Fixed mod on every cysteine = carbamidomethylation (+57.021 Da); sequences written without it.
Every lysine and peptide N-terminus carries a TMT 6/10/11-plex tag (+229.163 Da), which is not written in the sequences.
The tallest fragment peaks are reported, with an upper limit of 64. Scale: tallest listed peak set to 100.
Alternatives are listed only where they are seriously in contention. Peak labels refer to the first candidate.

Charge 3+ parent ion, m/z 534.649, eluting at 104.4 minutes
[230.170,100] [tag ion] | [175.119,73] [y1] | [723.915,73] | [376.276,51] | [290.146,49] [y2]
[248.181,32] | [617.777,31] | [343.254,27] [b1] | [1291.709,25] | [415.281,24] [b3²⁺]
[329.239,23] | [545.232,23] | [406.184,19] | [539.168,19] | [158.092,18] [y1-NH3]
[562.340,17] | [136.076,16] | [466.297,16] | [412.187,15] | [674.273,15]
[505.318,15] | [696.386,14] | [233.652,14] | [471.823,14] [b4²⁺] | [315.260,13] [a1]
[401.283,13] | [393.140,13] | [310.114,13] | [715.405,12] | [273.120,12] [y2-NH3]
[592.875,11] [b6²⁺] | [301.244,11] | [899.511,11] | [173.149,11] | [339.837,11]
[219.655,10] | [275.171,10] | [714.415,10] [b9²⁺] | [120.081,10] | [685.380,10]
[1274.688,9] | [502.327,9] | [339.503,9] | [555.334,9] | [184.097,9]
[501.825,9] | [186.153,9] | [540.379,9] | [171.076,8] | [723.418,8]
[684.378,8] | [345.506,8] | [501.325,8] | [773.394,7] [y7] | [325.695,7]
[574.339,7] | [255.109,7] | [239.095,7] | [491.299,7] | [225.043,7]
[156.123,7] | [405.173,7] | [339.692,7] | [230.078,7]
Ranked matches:
* IKELQNAGDR (near certain, 99%)
Modified residues: only the fixed ones; Formula: C63[13C]8H122N18[15N]2O21; Calculated monoisotopic mass: 1600.9302 Da; Matched intensity: 33%; Backbone bonds with an ion: 6 of 9; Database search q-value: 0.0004; From protein: Plectin (PLEC, Q15149); Protein's organism: Homo sapiens; Measured neutral mass: 1600.925 Da; Order taken from the database: K2-E3, Q5-N6, A7-G8

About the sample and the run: Sample origin: Homo sapiens. Sample details: material: lung tissue; clinical group: never-smoker lung adenocarcinoma without EGFR or ALK alteration; extract: tryptic peptides, high-pH reversed-phase fraction, global proteome; fraction: 8. The digesting enzyme was trypsin. Precursors were fragmented using HCD; instrument: Q Exactive.